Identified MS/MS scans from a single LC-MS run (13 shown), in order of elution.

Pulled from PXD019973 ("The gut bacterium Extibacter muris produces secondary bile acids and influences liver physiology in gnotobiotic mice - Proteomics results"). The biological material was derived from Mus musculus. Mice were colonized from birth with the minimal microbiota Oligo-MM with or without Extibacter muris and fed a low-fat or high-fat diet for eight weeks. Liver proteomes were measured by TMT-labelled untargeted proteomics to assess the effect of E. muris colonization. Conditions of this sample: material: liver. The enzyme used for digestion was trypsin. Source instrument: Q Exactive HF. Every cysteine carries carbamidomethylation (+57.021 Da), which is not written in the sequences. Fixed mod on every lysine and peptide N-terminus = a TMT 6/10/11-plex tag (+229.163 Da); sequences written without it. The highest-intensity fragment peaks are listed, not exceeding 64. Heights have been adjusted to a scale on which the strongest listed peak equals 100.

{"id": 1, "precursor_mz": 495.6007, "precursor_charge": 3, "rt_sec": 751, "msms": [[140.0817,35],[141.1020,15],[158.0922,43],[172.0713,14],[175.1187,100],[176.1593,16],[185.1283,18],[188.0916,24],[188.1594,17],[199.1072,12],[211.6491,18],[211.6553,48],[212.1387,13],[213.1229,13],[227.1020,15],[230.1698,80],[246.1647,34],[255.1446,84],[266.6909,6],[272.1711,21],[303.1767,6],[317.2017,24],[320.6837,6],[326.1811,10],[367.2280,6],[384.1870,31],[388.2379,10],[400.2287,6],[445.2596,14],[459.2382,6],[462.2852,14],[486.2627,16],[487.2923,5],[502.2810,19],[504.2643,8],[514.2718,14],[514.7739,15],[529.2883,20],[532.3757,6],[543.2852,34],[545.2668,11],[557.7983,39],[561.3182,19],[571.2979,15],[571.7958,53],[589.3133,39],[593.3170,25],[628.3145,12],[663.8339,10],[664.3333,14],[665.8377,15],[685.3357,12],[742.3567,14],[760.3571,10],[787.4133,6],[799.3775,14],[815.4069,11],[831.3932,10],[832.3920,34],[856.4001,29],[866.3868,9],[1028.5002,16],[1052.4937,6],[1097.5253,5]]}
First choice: LLGSPGSEDGAPR - 0.90
Monoisotopic mass: 1483.7834 Da; Matched intensity: 26%; Protein: (3R)-3-hydroxyacyl-CoA dehydrogenase (Hsd17b8, P50171); Stretches of unproven order: L1-D9, G10-A11
Annotation: 175.1187 (y1), 272.1711 (y2), 400.2287 (y4), 158.0922 (y1-17), 255.1446 (y2-17), 326.1811 (y3-17), 230.1698 (tag ion)

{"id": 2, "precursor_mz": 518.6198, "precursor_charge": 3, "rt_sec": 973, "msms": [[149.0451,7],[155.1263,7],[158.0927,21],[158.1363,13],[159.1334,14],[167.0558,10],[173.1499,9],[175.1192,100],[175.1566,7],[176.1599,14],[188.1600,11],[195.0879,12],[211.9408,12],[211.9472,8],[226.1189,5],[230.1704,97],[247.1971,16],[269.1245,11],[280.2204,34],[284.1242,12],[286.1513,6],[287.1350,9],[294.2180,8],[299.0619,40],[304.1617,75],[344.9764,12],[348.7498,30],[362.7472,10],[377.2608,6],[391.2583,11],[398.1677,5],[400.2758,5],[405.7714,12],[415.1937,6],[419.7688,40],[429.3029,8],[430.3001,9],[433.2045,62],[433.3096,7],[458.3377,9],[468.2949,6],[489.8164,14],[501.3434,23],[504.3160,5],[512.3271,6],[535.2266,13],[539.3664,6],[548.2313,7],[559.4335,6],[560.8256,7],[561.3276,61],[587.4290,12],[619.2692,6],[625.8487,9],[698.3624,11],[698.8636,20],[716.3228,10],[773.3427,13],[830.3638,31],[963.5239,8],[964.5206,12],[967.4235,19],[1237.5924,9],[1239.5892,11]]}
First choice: KHGGPADEER - 0.99
Monoisotopic mass: 1552.8363 Da; Matched intensity: 59%; Protein: Superoxide dismutase [Cu-Zn] (Sod1, P08228); Stretches of unproven order: none
Annotation: 175.1192 (y1), 304.1617 (y2), 433.2045 (y3), 548.2313 (y4), 619.2692 (y5), 716.3228 (y6), 773.3427 (y7), 830.3638 (y8), 967.4235 (y9), 587.4290 (b1), 294.2180 (b1^2), 362.7472 (b2^2), 391.2583 (b3^2), 419.7688 (b4^2), 468.2949 (b5^2), 561.3276 (b7^2), 625.8487 (b8^2), 158.0927 (y1-17), 286.1513 (y2-18), 287.1350 (y2-17), 415.1937 (y3-18), 559.4335 (a1), 195.0879 (internal-HG), 226.1189 (internal-GPA), 284.1242 (internal-PAD), 230.1704 (tag ion)

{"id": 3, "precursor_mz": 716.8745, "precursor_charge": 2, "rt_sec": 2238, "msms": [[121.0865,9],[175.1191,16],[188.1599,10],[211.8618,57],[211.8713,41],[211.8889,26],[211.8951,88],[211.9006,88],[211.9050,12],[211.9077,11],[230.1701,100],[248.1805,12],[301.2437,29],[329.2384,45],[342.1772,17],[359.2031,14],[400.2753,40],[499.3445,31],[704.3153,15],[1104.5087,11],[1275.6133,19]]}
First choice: VAVTEGCQPSR - 0.99
Monoisotopic mass: 1431.7343 Da; Matched intensity: 46%; Protein: Filamin-B (Flnb, Q80X90); Stretches of unproven order: T4-E5, G6-Q8, P9-S10
Annotation: 175.1191 (y1), 359.2031 (y3), 704.3153 (y6), 1104.5087 (y10), 329.2384 (b1), 400.2753 (b2), 499.3445 (b3), 342.1772 (y3-17), 301.2437 (a1), 230.1701 (tag ion)

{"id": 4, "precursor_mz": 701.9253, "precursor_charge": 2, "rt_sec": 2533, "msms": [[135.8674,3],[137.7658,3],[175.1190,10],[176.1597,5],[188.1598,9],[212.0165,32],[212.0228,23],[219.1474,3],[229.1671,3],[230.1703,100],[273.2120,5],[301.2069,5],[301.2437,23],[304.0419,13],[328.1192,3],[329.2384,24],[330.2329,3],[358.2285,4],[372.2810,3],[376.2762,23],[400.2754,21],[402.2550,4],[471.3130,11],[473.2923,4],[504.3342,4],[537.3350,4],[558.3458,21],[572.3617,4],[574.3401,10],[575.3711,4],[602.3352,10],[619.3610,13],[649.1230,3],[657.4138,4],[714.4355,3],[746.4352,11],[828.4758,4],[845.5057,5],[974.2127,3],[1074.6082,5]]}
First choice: VAASVGNAQK - 0.99
Monoisotopic mass: 1401.8346 Da; Matched intensity: 60%; Protein: PDZ and LIM domain protein 1 (Pdlim1, O70400); Stretches of unproven order: none
Annotation: 376.2762 (y1), 504.3342 (y2), 575.3711 (y3), 746.4352 (y5), 845.5057 (y6), 1074.6082 (y9), 329.2384 (b1), 400.2754 (b2), 471.3130 (b3), 558.3458 (b4), 657.4138 (b5), 714.4355 (b6), 828.4758 (b7), 301.2437 (a1), 372.2810 (a2), 230.1703 (tag ion)

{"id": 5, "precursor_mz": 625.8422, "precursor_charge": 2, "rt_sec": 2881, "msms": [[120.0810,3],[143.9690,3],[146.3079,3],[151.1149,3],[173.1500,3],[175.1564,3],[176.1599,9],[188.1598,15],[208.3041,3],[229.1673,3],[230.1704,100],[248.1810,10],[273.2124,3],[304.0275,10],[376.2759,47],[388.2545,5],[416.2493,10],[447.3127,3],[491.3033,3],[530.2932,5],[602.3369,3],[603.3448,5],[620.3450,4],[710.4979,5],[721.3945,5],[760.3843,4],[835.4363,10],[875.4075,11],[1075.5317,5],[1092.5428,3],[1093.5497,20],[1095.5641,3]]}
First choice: WADSADK - 0.85
Monoisotopic mass: 1249.6708 Da; Matched intensity: 59%; Protein: Myelin protein zero-like 2 (Mpzl2, F6RG10); Stretches of unproven order: A2-A5
Annotation: 376.2759 (y1), 491.3033 (y2), 835.4363 (y6), 416.2493 (b1), 760.3843 (b5), 875.4075 (b6), 388.2545 (a1), 230.1704 (tag ion)

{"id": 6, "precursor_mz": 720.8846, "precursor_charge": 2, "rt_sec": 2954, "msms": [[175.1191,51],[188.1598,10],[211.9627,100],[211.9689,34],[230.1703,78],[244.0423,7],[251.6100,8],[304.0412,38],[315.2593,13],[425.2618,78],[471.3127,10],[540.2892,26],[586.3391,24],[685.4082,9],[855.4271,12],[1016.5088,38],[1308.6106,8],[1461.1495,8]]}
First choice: LQDVTDDHIR - 0.99
Monoisotopic mass: 1439.7571 Da; Matched intensity: 61%; Protein: Flavin reductase (NADPH) (Blvrb, Q923D2); Stretches of unproven order: L1-Q2, T5-D6, H8-I9
Annotation: 175.1191 (y1), 425.2618 (y3), 540.2892 (y4), 855.4271 (y7), 471.3127 (b2), 586.3391 (b3), 685.4082 (b4), 1016.5088 (b7), 315.2593 (a1), 230.1703 (tag ion)

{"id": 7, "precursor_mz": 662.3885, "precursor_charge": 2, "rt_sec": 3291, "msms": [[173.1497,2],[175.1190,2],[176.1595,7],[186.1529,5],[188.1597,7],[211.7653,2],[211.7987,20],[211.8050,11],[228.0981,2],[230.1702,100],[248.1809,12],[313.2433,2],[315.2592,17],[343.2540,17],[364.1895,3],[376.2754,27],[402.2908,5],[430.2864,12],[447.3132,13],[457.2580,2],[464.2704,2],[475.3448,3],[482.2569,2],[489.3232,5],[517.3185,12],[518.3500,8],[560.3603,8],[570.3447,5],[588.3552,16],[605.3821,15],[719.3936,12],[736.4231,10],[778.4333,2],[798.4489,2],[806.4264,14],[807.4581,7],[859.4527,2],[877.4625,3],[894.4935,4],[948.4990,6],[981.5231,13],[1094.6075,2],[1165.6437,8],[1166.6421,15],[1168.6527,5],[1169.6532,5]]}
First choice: LSSAMSAAK - 0.99
Monoisotopic mass: 1322.7634 Da; Matched intensity: 74%; Protein: Malate dehydrogenase, cytoplasmic (Mdh1, P14152); Stretches of unproven order: none
Annotation: 376.2754 (y1), 447.3132 (y2), 518.3500 (y3), 605.3821 (y4), 736.4231 (y5), 807.4581 (y6), 894.4935 (y7), 981.5231 (y8), 343.2540 (b1), 430.2864 (b2), 517.3185 (b3), 588.3552 (b4), 719.3936 (b5), 806.4264 (b6), 877.4625 (b7), 948.4990 (b8), 482.2569 (y8-18^2), 570.3447 (b4-18), 859.4527 (b7-18), 315.2592 (a1), 402.2908 (a2), 489.3232 (a3), 560.3603 (a4), 778.4333 (a6), 230.1702 (tag ion)

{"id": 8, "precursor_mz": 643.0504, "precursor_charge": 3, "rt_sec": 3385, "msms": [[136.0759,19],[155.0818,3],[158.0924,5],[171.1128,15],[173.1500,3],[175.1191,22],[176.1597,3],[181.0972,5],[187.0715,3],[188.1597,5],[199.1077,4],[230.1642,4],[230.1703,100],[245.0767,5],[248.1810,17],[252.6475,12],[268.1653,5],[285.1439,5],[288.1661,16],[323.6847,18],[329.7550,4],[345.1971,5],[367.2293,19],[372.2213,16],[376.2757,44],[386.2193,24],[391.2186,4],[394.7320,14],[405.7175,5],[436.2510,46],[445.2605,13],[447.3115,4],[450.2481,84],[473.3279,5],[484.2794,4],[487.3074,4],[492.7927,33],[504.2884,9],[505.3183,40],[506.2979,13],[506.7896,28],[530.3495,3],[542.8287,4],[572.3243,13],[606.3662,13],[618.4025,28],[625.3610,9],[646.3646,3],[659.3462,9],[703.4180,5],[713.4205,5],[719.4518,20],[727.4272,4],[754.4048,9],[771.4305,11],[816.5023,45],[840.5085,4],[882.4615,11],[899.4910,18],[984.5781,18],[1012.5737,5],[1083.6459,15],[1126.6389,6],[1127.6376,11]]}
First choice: RQQEQLVPTLEK - 0.99
Monoisotopic mass: 1926.1304 Da; Matched intensity: 55%; Protein: Fatty acid synthase (Fasn, P19096); Stretches of unproven order: R1-E4
Annotation: 376.2757 (y1), 505.3183 (y2), 618.4025 (y3), 719.4518 (y4), 816.5023 (y5), 771.4305 (b4), 386.2193 (b4^2), 899.4910 (b5), 450.2481 (b5^2), 1012.5737 (b6), 506.7896 (b6^2), 487.3074 (y2-18), 625.3610 (b3-17), 754.4048 (b4-17), 882.4615 (b5-17), 646.3646 (b9-18^2), 984.5781 (a6), 171.1128 (internal-PT-28), 181.0972 (internal-PT-18), 199.1077 (internal-PT), 230.1703 (tag ion)

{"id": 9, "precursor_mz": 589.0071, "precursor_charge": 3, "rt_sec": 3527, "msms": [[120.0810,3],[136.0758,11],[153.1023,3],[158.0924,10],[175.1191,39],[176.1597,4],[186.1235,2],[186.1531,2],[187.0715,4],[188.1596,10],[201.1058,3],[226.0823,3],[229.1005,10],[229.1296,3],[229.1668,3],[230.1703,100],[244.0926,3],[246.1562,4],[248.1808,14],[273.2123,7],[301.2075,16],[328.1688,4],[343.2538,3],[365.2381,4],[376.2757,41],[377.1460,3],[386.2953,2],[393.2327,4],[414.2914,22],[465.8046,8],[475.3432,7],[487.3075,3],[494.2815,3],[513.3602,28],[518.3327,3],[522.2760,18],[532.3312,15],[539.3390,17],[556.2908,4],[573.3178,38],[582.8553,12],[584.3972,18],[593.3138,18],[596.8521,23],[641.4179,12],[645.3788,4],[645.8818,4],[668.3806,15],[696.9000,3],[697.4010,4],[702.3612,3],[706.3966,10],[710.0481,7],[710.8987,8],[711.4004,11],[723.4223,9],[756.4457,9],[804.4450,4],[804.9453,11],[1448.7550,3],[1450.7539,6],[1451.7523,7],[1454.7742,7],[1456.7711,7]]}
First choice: YEALKEPMVAR - 0.99
Monoisotopic mass: 1764.0010 Da; Matched intensity: 48%; Protein: Spectrin alpha chain, non-erythrocytic 1 (Sptan1, P16546); Stretches of unproven order: none
Annotation: 175.1191 (y1), 246.1562 (y2), 573.3178 (y5), 702.3612 (y6), 393.2327 (b1), 522.2760 (b2), 593.3138 (b3), 706.3966 (b4), 532.3312 (b5^2), 596.8521 (b6^2), 645.3788 (b7^2), 710.8987 (b8^2), 158.0924 (y1-17), 229.1296 (y2-17), 556.2908 (y5-17), 365.2381 (a1), 494.2815 (a2), 328.1688 (internal-PMV), 136.0758 (Imm-Y), 230.1703 (tag ion), 645.8818 (b7^2 isotope), 711.4004 (b8^2 isotope)

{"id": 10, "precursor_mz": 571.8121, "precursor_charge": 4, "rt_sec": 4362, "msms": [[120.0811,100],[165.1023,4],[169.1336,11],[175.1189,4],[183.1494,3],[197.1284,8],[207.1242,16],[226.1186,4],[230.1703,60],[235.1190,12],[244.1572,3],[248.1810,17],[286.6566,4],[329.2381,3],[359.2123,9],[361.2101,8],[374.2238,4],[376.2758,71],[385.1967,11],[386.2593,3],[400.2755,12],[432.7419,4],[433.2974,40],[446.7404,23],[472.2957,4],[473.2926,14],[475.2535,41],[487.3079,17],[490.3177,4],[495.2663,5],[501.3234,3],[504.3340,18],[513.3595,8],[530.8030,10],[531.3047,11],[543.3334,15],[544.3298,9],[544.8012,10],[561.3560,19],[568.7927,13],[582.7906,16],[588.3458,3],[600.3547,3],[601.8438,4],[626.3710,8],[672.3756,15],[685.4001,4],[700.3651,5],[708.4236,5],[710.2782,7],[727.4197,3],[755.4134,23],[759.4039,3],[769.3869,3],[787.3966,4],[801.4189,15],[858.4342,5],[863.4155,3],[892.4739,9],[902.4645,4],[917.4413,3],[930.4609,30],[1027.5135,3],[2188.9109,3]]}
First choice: ELAEEEPHLVEQFQK - 0.99
Monoisotopic mass: 2283.2153 Da; Matched intensity: 47%; Protein: Peroxisomal biogenesis factor 19 (Pex19, Q8VCI5); Stretches of unproven order: L9-F13
Annotation: 376.2758 (y1), 504.3340 (y2), 359.2123 (b1), 472.2957 (b2), 543.3334 (b3), 672.3756 (b4), 801.4189 (b5), 930.4609 (b6), 1027.5135 (b7), 582.7906 (b8^2), 487.3079 (y2-17), 244.1572 (y2-17^2), 902.4645 (a6), 120.0811 (Imm-F), 230.1703 (tag ion)
Further peaks fit a co-eluting peptide: MNPQSAFFQGK (3+), giving 433.2974 (y2), 475.2535 (b2), 561.3560 (y3), 700.3651 (b4), 708.4236 (y4), 787.3966 (b5), 858.4342 (b6)

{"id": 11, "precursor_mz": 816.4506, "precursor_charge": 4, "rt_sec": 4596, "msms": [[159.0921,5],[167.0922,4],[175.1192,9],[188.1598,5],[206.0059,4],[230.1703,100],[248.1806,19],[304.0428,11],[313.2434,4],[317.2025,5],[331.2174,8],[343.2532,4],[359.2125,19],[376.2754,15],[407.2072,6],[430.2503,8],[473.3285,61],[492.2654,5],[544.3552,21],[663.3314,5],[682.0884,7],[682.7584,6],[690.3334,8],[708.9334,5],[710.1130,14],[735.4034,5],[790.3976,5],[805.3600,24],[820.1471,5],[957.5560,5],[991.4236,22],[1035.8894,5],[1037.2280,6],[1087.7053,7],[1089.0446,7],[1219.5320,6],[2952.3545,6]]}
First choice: EAMEDGEIDGNKVTLDWAKPK - 0.99
Monoisotopic mass: 3261.7727 Da; Matched intensity: 69%; Protein: Nucleolin (Ncl, P09405); Stretches of unproven order: M3-E4, G6-E7, I8-D9, G10-V13, T14-D16, W17-K19
Annotation: 376.2754 (y1), 473.3285 (y2), 1087.7053 (y5), 544.3552 (y5^2), 708.9334 (y8^2), 682.0884 (y12^3), 820.1471 (y16^3), 359.2125 (b1), 430.2503 (b2), 690.3334 (b4), 805.3600 (b5), 991.4236 (b7), 1219.5320 (b9), 331.2174 (a1), 159.0921 (Imm-W), 230.1703 (tag ion)

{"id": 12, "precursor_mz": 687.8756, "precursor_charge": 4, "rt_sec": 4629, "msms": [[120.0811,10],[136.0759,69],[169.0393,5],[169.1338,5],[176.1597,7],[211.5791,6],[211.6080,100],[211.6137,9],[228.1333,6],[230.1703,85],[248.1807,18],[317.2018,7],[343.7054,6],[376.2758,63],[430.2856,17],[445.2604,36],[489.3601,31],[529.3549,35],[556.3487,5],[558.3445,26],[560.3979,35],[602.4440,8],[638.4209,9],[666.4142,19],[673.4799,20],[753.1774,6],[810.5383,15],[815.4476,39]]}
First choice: SQIQEYVDYNGGAGVQHIALK - 0.90
Monoisotopic mass: 2747.4648 Da; Matched intensity: 62%; Protein: 4-hydroxyphenylpyruvate dioxygenase (Hpd, P49429); Stretches of unproven order: Q4-E5, Y6-Q16
Annotation: 376.2758 (y1), 489.3601 (y2), 560.3979 (y3), 673.4799 (y4), 810.5383 (y5), 317.2018 (b1), 445.2604 (b2), 558.3445 (b3), 815.4476 (b5), 228.1333 (internal-VQ), 136.0759 (Imm-Y), 230.1703 (tag ion)

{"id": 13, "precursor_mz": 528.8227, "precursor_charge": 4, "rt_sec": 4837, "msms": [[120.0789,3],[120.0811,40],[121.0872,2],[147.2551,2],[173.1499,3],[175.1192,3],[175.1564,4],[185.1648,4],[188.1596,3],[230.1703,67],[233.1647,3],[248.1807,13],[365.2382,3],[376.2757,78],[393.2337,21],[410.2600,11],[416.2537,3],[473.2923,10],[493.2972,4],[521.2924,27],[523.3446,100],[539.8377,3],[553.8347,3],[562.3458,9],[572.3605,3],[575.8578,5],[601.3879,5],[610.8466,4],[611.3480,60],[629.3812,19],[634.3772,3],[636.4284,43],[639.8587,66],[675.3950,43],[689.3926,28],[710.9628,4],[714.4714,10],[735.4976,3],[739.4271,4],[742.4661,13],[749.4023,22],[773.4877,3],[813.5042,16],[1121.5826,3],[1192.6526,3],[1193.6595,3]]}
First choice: YQLDKDGVVLFK - 0.99
Monoisotopic mass: 2111.2599 Da; Matched intensity: 74%; Protein: Protein disulfide-isomerase (P4hb, P09103); Stretches of unproven order: none
Annotation: 376.2757 (y1), 523.3446 (y2), 636.4284 (y3), 735.4976 (y4), 393.2337 (b1), 521.2924 (b2), 634.3772 (b3), 749.4023 (b4), 553.8347 (b5^2), 611.3480 (b6^2), 639.8587 (b7^2), 689.3926 (b8^2), 365.2382 (a1), 493.2972 (a2), 473.2923 (internal-DK), 120.0811 (Imm-F), 230.1703 (tag ion)
Further peaks fit a co-eluting peptide: ALTGGIAHLFK (3+), giving 572.3605 (b4), 629.3812 (b5), 742.4661 (b6), 773.4877 (y4), 813.5042 (b7)